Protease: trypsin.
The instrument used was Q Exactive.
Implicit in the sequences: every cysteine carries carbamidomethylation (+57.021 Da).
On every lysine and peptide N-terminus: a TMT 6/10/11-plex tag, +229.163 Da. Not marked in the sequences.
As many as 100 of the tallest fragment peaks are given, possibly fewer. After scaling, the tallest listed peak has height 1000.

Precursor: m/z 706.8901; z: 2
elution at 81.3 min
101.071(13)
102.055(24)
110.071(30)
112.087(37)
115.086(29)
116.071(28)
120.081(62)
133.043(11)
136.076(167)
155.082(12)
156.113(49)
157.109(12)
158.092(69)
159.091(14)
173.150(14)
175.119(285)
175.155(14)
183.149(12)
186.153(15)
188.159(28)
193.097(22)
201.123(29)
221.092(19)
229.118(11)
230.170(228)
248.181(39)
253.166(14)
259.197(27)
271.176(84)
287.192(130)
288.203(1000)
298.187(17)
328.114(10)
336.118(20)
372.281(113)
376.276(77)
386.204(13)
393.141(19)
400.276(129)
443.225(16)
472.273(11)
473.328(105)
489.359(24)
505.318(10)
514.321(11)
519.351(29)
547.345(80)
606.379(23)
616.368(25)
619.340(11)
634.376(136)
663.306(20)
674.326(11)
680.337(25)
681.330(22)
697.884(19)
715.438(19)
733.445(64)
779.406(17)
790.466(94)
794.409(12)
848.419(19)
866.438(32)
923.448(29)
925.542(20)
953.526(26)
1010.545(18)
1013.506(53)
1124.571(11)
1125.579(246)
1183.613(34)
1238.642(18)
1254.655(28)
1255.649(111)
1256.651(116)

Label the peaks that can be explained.
immonium R-NH3 = 112.087; immonium F = 120.081; immonium Y = 136.076; y1-H2O = 157.109; y1-NH3 = 158.092; y1 = 175.119; internal GY-CO = 193.097; internal DL-CO = 201.123; internal GY = 221.092; internal DL = 229.118; tag ion = 230.170; a1 = 259.197; y2-NH3 = 271.176; b1 = 287.192; y2 = 288.203; internal YGD = 336.118; a2 = 372.281; y3-NH3 = 386.204; internal GYGD = 393.141; b2 = 400.276; y4-NH3 = 443.225; a3 = 519.351; b3 = 547.345; a4 = 606.379; b4-H2O = 616.368; b4 = 634.376; y6-NH3 = 663.306; y6 = 680.337; precursor-H2O++ = 697.884; b5-H2O = 715.438; b5 = 733.445; y7 = 779.406; b6 = 790.466; y8-H2O = 848.419; y8 = 866.438; b7 = 953.526; b8 = 1010.545; y9 = 1013.506; b9 = 1125.579

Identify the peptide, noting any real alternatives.
GIFSVGYGDLR [0.99]

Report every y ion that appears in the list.
y1, y2, y6, y7, y8 and y9.